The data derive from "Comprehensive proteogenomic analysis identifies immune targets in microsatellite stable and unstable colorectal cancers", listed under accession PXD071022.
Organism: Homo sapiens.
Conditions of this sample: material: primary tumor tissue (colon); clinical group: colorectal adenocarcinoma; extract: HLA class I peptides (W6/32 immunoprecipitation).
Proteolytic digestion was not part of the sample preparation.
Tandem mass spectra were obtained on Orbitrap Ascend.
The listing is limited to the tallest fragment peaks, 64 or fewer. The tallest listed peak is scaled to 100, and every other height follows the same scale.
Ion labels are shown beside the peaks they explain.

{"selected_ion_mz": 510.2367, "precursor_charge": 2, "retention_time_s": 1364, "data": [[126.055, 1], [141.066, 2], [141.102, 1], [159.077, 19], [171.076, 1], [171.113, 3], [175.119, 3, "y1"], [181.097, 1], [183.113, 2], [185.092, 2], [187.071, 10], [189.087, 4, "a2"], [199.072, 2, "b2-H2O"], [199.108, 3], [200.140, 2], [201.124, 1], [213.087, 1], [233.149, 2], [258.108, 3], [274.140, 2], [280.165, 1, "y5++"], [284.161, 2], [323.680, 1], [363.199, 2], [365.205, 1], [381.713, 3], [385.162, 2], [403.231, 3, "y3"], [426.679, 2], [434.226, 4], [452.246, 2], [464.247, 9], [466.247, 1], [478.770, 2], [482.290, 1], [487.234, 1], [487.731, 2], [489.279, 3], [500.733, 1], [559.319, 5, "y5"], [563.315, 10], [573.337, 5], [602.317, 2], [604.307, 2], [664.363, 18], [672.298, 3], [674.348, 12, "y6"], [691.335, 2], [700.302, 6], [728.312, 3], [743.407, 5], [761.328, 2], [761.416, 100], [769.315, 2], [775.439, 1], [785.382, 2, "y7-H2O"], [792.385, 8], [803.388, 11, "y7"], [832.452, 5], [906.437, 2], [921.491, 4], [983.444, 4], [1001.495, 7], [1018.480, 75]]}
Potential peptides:
1) DTEDGVVER 90%
Molecular formula: C40H66N12O19 | Precursor mass error: +2.1 ppm | Share of listed intensity explained: 11% | Bonds covered: 5 of 8 | Organism: Homo sapiens | Measured neutral mass: 1018.459 Da | Order not fixed by the main ion series: D1-T2, G5-V6, V7-E8